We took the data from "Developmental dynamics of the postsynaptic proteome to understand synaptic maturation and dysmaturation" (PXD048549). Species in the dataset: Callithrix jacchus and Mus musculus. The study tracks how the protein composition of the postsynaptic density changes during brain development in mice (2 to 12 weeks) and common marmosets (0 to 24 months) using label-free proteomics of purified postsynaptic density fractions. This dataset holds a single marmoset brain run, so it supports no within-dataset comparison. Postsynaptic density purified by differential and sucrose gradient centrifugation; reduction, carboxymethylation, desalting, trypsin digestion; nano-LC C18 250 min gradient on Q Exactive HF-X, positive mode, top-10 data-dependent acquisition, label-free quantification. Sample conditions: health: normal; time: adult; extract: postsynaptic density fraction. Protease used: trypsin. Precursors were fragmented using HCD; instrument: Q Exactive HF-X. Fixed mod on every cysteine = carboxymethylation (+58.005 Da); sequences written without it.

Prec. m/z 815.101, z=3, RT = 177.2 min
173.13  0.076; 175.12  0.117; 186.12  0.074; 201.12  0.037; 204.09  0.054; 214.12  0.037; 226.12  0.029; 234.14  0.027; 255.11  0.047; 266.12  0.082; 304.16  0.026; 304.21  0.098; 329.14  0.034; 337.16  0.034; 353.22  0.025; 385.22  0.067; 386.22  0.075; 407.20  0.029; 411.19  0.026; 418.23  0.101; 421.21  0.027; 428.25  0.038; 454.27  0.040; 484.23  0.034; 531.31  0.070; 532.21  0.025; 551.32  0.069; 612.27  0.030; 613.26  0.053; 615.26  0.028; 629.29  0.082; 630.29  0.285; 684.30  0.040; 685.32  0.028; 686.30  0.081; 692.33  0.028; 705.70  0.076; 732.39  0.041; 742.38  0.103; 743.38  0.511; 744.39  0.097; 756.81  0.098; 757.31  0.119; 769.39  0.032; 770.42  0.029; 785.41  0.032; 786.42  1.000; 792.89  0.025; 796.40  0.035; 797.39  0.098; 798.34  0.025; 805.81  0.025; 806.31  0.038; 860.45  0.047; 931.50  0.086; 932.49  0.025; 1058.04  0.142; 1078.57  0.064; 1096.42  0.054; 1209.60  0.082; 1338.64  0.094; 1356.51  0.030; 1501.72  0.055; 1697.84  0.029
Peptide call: TVKPPTDLVSSSSATTKPDIPSSK
P(correct): 0.90
Lower-ranked matches: none close
Modified residues: none
Elemental formula: C105H179N27O39
Calculated mass: 2442.2853 Da
Matched intensity: 11%
Cleavages seen: 6 of 23
Protein match: Protein piccolo (PCLO, F7GR19)
Protein's organism: Callithrix jacchus
Precursor neutral mass: 2442.281 Da
Assignments: 234.14 y2, 418.23 y4, 531.31 y5, 796.40 y16^2, 1058.04 y21^2, 705.70 y21^3, 201.12 b2, 173.13 a2